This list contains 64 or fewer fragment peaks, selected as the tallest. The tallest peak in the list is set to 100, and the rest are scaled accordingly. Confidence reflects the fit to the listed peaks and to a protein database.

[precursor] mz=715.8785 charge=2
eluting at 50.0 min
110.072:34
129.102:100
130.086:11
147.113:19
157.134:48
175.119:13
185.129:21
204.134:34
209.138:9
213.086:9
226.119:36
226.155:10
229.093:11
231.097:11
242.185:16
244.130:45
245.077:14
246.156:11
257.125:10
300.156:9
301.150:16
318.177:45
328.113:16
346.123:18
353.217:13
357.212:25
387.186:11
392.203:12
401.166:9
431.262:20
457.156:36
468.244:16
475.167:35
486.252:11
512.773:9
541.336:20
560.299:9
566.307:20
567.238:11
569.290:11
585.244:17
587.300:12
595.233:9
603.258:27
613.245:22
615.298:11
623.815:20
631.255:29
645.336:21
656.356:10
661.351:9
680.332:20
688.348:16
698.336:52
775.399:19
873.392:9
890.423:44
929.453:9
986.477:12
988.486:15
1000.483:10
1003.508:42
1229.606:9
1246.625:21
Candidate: AIDKLDNTEINGK (99%)
Molecular formula: C60H103N17O23
Calculated monoisotopic mass: 1429.7413 Da
Mass error: +0.8 ppm
Bond coverage: 11 of 12
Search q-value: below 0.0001
From protein: RRM domain-containing protein (DPMN_096810, A0A9D4L936)
Protein positions: 195-207
Residues whose order the peaks leave open: A1-I2
Assignments:
147.113: y1+
204.134: y2+
318.177: y3+
431.262: y4+
560.299: y5+
661.351: y6+
775.399: y7+
890.423: y8+
1003.508: y9+
566.307: y10++
1246.625: y11+
623.815: y11++
185.129: b2+
300.156: b3+
541.336: b5+
656.356: b6+
1000.483: b9+
129.102: y1-H2O+
130.086: y1-NH3+
301.150: y3-NH3+
873.392: y8-NH3+
986.477: y9-NH3+
1229.606: y11-NH3+
615.298: y11-NH3++
157.134: a2+
357.212: int(IDK)

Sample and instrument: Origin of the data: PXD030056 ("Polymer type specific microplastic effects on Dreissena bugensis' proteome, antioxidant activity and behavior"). Derived from Dreissena rostriformis bugensis. Sample details: material: digestive gland. The protein sample was treated with trypsin for digestion. Instrument used: Q Exactive HF-X.